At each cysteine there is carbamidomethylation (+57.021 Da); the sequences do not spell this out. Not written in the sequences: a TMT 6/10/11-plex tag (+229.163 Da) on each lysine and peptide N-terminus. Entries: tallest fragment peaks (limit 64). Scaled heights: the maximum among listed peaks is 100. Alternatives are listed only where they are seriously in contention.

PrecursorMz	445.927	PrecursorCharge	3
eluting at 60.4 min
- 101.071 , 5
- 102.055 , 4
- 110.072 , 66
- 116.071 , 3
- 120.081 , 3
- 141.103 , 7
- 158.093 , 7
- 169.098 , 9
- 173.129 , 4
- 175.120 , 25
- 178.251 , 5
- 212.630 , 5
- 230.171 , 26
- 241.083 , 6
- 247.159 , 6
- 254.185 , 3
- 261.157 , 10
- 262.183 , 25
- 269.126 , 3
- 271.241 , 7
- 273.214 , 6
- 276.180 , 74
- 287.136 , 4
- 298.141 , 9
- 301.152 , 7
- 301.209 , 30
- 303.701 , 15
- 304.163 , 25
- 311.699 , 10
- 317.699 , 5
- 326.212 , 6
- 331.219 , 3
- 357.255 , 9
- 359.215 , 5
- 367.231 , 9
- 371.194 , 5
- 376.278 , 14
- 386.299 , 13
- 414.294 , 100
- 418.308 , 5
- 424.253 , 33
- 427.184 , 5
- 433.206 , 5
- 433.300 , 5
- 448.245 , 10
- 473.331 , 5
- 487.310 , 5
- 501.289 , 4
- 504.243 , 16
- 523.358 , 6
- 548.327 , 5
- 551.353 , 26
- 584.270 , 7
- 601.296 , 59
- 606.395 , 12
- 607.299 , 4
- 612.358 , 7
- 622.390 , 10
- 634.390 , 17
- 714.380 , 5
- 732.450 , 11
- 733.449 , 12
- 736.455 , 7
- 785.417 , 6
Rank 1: AIHALPAEER, firm
Modified residues: only the fixed ones
Chemical formula: C56[13C]4H99N16[15N]O17
Explained intensity: 65%
Bonds covered: 9 of 9
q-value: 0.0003
Protein match: RNA polymerase sigma factor (Dhaf_0911, B8FY87)
Measured neutral mass: 1334.759 Da
Stretches of unproven order: none
Peak annotations: 102.055 immonium E | 110.072 immonium H | 141.103 internal-PA-CO | 158.093 y1-NH3 | 169.098 internal-PA | 175.120 y1 | 230.171 whole tag | 273.214 a1 | 276.180 b3^2 | 287.136 y2-NH3 | 298.141 internal-PAE | 301.152 y5^2 | 301.209 b1 | 304.163 y2 | 311.699 b4^2 | 386.299 a2 | 414.294 b2 | 427.184 internal-PAEE | 433.206 y3 | 504.243 y4 | 523.358 a3 | 551.353 b3 | 584.270 y5-NH3 | 601.296 y5 | 622.390 b4 | 714.380 y6 | 785.417 y7

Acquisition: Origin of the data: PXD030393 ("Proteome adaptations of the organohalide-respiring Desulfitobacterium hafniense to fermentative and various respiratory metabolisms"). Sample organism: Desulfitobacterium hafniense DCB-2. Sample details: strain: DCB-2; material: cells; extract: OFF-Gel peptide fraction; fraction: 05. Proteins were proteolysed with trypsin. The spectra come from Orbitrap Fusion Lumos, and fragmentation was by HCD.